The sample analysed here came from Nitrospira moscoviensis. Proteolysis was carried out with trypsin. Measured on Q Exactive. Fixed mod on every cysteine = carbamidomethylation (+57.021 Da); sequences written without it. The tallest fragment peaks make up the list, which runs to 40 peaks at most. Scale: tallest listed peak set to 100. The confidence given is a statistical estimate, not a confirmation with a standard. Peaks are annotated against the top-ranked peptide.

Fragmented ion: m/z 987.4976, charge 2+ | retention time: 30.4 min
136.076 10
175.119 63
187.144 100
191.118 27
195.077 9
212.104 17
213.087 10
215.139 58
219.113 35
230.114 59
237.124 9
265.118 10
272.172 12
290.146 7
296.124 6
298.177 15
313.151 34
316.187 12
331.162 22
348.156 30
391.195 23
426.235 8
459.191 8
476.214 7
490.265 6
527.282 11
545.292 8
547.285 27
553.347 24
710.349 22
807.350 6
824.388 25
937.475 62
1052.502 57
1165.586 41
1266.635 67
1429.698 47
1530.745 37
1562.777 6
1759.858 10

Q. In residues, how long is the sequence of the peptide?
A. Residue count: 17.

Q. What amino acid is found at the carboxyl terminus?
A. Arginine [R].

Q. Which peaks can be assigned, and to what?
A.
136.08 → immonium Y
175.12 → y1
187.14 → a2
212.10 → internal TQ-H2O
215.14 → b2
230.11 → internal TQ
237.12 → internal TY-CO
265.12 → internal TY
290.15 → y2
298.18 → b3-H2O
313.15 → internal TQT-H2O
316.19 → b3
331.16 → internal TQT
391.20 → y3
426.24 → b4-H2O
490.27 → y4
527.28 → b5-H2O
545.29 → b5
547.29 → y5
710.35 → y6
824.39 → y7
937.48 → y8
1052.50 → y9
1165.59 → y10
1266.64 → y11
1429.70 → y12
1530.75 → y13
1759.86 → y15

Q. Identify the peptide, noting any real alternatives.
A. TITQTYTLDLNYGVTDR
Est. probability: 0.99

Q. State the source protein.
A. Transporter (NITMOv2_1616, A0A0K2GAS0), residues 91 to 107.